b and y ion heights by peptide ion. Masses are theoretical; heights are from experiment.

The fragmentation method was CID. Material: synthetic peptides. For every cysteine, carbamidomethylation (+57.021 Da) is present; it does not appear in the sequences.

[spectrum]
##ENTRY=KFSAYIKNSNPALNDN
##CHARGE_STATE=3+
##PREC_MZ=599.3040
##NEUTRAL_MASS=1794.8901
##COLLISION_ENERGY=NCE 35
• 248.088, 5 y2
• 362.131, 17 y3
• 363.203, 3 b3
• 419.745, 2 b7²⁺
• 475.215, 10 y4
• 476.766, 3 b8²⁺
• 520.282, 4 b9²⁺
• 543.762, 1 y10²⁺
• 546.252, 2 y5
• 577.304, 76 b10²⁺
• 625.830, 6 b11²⁺
• 643.305, 31 y6
• 661.349, 33 b12²⁺
• 710.387, 14 b6
• 717.891, 65 b13²⁺
• 757.348, 3 y7
• 774.912, 31 b14²⁺
• 832.426, 100 b15²⁺
• 834.405, 2 y15²⁺
• 838.482, 1 b7
• 958.422, 3 y9

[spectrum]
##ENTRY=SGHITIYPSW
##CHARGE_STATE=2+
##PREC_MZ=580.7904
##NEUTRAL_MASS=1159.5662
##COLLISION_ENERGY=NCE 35
• 205.097, 6 y1
• 292.129, 6 y2
• 389.182, 69 y3
• 395.204, 3 b4
• 435.229, 3 b8²⁺
• 478.745, 5 b9²⁺
• 496.251, 4 b5
• 508.764, 2 y8²⁺
• 537.274, 4 y9²⁺
• 552.245, 44 y4
• 609.336, 29 b6
• 665.329, 2 y5
• 766.377, 3 y6
• 772.399, 100 b7
• 869.452, 5 b8
• 956.484, 22 b9

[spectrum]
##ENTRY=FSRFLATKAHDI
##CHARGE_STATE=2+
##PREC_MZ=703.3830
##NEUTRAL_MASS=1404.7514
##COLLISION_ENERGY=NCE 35
• 384.188, 15 y3
• 391.209, 3 b3
• 455.225, 10 y4
• 476.274, 1 b8²⁺
• 511.793, 4 b9²⁺
• 538.277, 2 b4
• 580.322, 100 b10²⁺
• 583.320, 7 y5
• 586.333, 2 y10²⁺
• 629.849, 15 y11²⁺
• 637.836, 78 b11²⁺
• 651.361, 9 b5
• 684.367, 7 y6
• 722.398, 9 b6
• 755.405, 5 y7
• 823.446, 9 b7
• 951.541, 28 b8
• 1015.557, 5 y9
• 1022.578, 23 b9

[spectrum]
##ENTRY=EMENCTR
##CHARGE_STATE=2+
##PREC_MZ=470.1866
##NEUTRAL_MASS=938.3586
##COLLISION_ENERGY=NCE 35
• 175.119, 42 y1
• 261.090, 11 b2
• 276.167, 100 y2
• 340.145, 58 y5²⁺
• 390.133, 5 b3
• 405.665, 16 y6²⁺
• 436.197, 84 y3
• 550.240, 95 y4
• 679.283, 53 y5
• 765.254, 5 b6
• 810.323, 5 y6

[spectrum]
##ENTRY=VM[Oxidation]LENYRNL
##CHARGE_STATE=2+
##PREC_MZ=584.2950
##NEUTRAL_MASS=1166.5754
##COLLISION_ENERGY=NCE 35
• 246.145, 3 y2
• 247.111, 20 b2
• 360.195, 15 b3
• 402.246, 20 y3
• 461.243, 8 y7²⁺
• 461.726, 6 b7²⁺
• 489.238, 11 b4
• 518.748, 39 b8²⁺
• 534.761, 21 y8²⁺
• 565.309, 18 y4
• 603.281, 6 b5
• 679.352, 28 y5
• 766.344, 7 b6
• 808.395, 28 y6
• 921.479, 100 y7
• 922.445, 39 b7
• 1068.514, 1 y8

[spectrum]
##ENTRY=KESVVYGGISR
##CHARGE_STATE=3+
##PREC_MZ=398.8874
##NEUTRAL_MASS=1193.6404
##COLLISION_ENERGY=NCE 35
• 175.119, 3 y1
• 188.121, 3 y3²⁺
• 216.632, 7 y4²⁺
• 245.143, 29 y5²⁺
• 262.151, 23 y2
• 272.160, 11 b5²⁺
• 326.674, 100 y6²⁺
• 353.692, 33 b6²⁺
• 375.235, 13 y3
• 376.208, 6 y7²⁺
• 382.203, 35 b7²⁺
• 410.714, 7 b8²⁺
• 432.257, 30 y4
• 444.245, 18 b4
• 467.256, 16 b9²⁺
• 469.259, 1 y9²⁺
• 489.278, 53 y5
• 510.772, 7 b10²⁺
• 543.314, 66 b5
• 652.341, 20 y6
• 706.377, 17 b6
• 763.398, 4 b7
• 820.420, 3 b8

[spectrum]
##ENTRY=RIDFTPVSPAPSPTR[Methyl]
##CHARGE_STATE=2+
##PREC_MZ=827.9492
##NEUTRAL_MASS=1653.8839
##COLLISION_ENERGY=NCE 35
• 270.192, 3 b2
• 370.208, 3 y7²⁺
• 385.219, 71 b3
• 387.235, 3 y3
• 413.725, 2 y8²⁺
• 458.748, 4 b8²⁺
• 474.267, 2 y4
• 507.274, 2 b9²⁺
• 511.785, 2 y10²⁺
• 532.288, 9 b4
• 542.793, 1 b10²⁺
• 562.309, 5 y11²⁺
• 571.320, 7 y5
• 591.319, 2 b11²⁺
• 633.336, 12 b5
• 642.357, 4 y6
• 683.362, 1 b13²⁺
• 730.388, 2 b6
• 733.886, 2 b14²⁺
• 739.410, 12 y7
• 749.899, 1 y14²⁺
• 916.489, 17 b8
• 925.510, 2 y9
• 1013.541, 1 b9
• 1022.563, 30 y10
• 1084.579, 29 b10
• 1123.611, 15 y11
• 1181.631, 2 b11
• 1268.663, 14 b12
• 1270.679, 100 y12
• 1385.706, 6 y13
• 1466.764, 10 b14
• 1498.790, 4 y14

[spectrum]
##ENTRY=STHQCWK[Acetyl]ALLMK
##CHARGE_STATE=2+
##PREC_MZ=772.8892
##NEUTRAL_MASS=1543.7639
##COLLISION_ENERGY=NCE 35
• 278.153, 7 y2
• 326.146, 8 b3
• 373.236, 1 y6²⁺
• 391.237, 8 y3
• 400.661, 2 b6²⁺
• 454.204, 8 b4
• 466.275, 1 y7²⁺
• 485.714, 5 b7²⁺
• 504.321, 9 y4
• 521.232, 2 b8²⁺
• 575.359, 15 y5
• 577.774, 12 b9²⁺
• 610.320, 3 y9²⁺
• 614.235, 7 b5
• 634.316, 18 b10²⁺
• 678.849, 100 y10²⁺
• 699.836, 5 b11²⁺
• 729.373, 13 y11²⁺
• 745.464, 16 y6
• 800.314, 3 b6
• 931.543, 17 y7
• 970.420, 11 b7
• 1041.457, 12 b8
• 1091.574, 32 y8
• 1154.541, 20 b9
• 1219.633, 28 y9
• 1267.625, 22 b10
• 1356.692, 2 y10
• 1398.666, 11 b11

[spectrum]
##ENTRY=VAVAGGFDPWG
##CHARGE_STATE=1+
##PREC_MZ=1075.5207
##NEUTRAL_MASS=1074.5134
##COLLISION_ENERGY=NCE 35
• 341.218, 2 b4
• 359.171, 23 y3
• 398.240, 2 b5
• 455.261, 4 b6
• 474.198, 11 y4
• 602.330, 13 b7
• 621.267, 2 y5
• 678.288, 3 y6
• 717.357, 100 b8
• 735.310, 30 y7
• 806.347, 30 y8
• 814.409, 2 b9
• 905.415, 13 y9
• 1000.489, 52 b10

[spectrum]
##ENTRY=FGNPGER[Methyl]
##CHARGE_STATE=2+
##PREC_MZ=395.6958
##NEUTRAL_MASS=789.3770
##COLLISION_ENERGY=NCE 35
• 189.135, 2 y1
• 205.097, 16 b2
• 236.629, 4 y4²⁺
• 293.651, 26 y5²⁺
• 318.177, 2 y2
• 319.140, 44 b3
• 375.199, 6 y3
• 416.193, 1 b4
• 472.251, 100 y4
• 473.214, 14 b5
• 586.294, 22 y5
• 602.257, 1 b6
• 643.316, 11 y6

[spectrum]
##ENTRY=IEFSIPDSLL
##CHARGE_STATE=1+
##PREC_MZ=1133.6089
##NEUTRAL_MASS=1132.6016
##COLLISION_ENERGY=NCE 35
• 477.234, 1 b4
• 544.298, 100 y5
• 590.318, 5 b5
• 657.382, 5 y6
• 744.414, 3 y7
• 802.398, 5 b7
• 889.430, 6 b8
• 891.482, 8 y8
• 1002.514, 18 b9
• 1020.525, 5 y9

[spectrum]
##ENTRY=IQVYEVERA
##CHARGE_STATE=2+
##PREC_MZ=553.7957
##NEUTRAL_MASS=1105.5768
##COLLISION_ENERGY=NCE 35
• 242.150, 52 b2
• 246.156, 4 y2
• 341.218, 25 b3
• 375.199, 8 y3
• 433.224, 2 y7²⁺
• 474.267, 12 y4
• 497.254, 8 y8²⁺
• 504.282, 5 b4
• 509.272, 29 b8²⁺
• 603.310, 15 y5
• 633.324, 4 b5
• 732.393, 5 b6
• 766.373, 56 y6
• 861.435, 3 b7
• 865.441, 100 y7
• 993.500, 2 y8